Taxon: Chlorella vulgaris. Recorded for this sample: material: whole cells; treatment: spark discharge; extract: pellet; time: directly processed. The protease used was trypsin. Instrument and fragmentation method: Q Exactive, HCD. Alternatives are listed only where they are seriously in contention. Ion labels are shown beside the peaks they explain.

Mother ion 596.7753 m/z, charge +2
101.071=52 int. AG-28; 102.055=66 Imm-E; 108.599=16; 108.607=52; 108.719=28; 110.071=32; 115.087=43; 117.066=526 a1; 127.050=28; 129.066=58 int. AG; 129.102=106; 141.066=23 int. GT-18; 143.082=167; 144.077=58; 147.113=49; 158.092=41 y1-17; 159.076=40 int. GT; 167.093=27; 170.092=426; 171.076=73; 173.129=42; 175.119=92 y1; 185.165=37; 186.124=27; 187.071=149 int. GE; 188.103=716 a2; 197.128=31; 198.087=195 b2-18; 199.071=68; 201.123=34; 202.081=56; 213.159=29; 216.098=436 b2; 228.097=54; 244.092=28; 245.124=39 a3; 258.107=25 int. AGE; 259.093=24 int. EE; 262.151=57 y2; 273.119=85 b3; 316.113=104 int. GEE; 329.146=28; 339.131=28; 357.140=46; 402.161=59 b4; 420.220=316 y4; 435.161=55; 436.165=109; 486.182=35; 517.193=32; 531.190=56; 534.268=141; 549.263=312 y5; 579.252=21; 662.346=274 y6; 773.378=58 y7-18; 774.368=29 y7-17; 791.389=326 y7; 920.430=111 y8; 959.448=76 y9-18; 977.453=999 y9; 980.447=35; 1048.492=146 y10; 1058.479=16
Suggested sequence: [Carbamidomethyl]-SAGEEIEGTSR, moderate
Observed mass: 1191.536 Da